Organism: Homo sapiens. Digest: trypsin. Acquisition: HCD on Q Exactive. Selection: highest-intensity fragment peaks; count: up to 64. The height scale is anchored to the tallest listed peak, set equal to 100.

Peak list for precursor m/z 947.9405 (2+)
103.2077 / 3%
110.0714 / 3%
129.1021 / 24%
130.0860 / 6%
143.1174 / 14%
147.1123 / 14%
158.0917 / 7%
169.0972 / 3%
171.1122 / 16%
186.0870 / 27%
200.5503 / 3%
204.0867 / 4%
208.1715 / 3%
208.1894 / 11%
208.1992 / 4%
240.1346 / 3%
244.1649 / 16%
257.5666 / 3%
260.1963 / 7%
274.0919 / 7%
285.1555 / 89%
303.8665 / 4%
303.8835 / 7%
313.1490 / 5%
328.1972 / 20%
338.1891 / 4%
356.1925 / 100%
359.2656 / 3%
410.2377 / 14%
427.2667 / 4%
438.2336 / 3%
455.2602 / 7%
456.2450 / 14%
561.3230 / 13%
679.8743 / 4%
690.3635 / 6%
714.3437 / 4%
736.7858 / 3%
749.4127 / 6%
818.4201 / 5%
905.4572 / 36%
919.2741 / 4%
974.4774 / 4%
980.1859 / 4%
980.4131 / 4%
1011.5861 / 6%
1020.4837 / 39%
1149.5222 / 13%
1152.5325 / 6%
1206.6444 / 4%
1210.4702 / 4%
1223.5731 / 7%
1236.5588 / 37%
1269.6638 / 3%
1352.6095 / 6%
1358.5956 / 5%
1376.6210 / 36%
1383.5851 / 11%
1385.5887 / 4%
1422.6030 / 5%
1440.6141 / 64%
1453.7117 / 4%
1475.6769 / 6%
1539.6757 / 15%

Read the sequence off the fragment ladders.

The precursor m/z of 947.9405 at charge 2+ translates to a neutral mass of 1893.866 Da.

y series, reading in from the C-terminus, initial value water plus a proton (19.018):
y1 147.1123: +128.0945 = K
y2 260.1963: +113.0840 = L/I
y3 359.2656: +99.0693 = V
y5 561.3230: +202.0574 = a gap consistent with D + S
y6 690.3635: +129.0405 = E
y7 818.4201: +128.0566 = Q
y8 905.4572: +87.0371 = S
y9 1020.4837: +115.0265 = tentatively D
y10 1149.5222: +129.0385 = E
y11 1236.5588: +87.0366 = S
y12 1383.5851: +147.0263 = M(+15.99)
y13 1440.6141: +57.0290 = G
y14 1539.6757: +99.0616 = V
End of the y ladder to MH+: 355.20 = a gap of unknown composition

b fragments, read from the N-terminus, starting with one proton (1.007):
b2 171.1122: +170.1049 = a gap consistent with A + V, or G + L/I
b3 285.1555: +114.0433 = N
b4 356.1925: +71.0370 = A
b5 455.2602: +99.0677 = V

Combined: [170.1049 Da]NAVGM(ox)SE[115.0265 Da]SQE[202.0574 Da]VLK. These steps give only the mass of each gap. Read L as L or I.

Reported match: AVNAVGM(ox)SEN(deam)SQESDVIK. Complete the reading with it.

The gap of 170.1049 is AV, calculated 170.106.
The gap of 115.0265 is N(deam), calculated 115.027.
The gap of 202.0574 is SD, calculated 202.059.
The whole peptide comes to 1893.863 Da, against 1893.866 measured.

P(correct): 99%
Assignments: b4 at 356.1925; b3 at 285.1555; y13 at 1440.6141; y9 at 1020.4837; y11 at 1236.5588; y13-CH4SO at 1376.6210; y8 at 905.4572; internal NA at 186.0870; y1-H2O at 129.1021; a4 at 328.1972; b2 at 171.1122; y14 at 1539.6757; a2 at 143.1174; y1 at 147.1123; y5 at 561.3230; y10 at 1149.5222; y12 at 1383.5851; internal NA-CO at 158.0917; y2 at 260.1963; b5 at 455.2602; y6 at 690.3635; y14-CH4SO at 1475.6769; y1-NH3 at 130.0860; y7 at 818.4201; y13-H2O at 1422.6030; a5 at 427.2667; b5-NH3 at 438.2336; y3 at 359.2656